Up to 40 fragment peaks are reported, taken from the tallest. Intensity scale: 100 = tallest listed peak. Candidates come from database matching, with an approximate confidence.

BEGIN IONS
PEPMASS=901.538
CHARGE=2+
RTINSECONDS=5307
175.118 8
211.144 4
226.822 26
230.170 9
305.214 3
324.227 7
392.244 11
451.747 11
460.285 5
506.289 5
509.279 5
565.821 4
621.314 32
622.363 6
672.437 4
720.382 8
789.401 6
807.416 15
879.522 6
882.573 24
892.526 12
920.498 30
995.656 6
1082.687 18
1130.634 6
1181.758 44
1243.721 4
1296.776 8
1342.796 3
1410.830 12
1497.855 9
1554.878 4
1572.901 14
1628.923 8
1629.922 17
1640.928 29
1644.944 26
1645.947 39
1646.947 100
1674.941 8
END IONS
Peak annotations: [(175.118, "y1 +R"), (460.285, "y4 +LTA"), (672.437, "y6 +LV"), (882.573, "y8 +PI"), (995.656, "y9 +L"), (1082.687, "y10 +S"), (1181.758, "y11 +V"), (1296.776, "y12 +D"), (1410.830, "y13 +N"), (392.244, "b1 +(+304.21)-S"), (506.289, "b2 +N"), (621.314, "b3 +D"), (720.382, "b4 +V"), (807.416, "b5 +S"), (920.498, "b6 +L"), (1130.634, "b8 +PI"), (1243.721, "b9 +L"), (1342.796, "b10 +V"), (789.401, "b5-H2O"), (892.526, "parent-H2O++"), (211.144, "internal-LP"), (324.227, "internal-LPI"), (305.214, "whole tag")]
Best hit: (+304.21)-SNDVSLPILVLTAR (near certain, 99%)
Chemical formula: C74[13C]7H141N19[15N]2O24; Explained intensity: 46%; Bonds covered: 10 of 13; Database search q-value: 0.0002; Observed mass: 1801.061 Da; Order taken from the database: P7-I8, L11-A13

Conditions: Peptides were generated by digestion with trypsin. The instrument in this experiment was Orbitrap Fusion Lumos.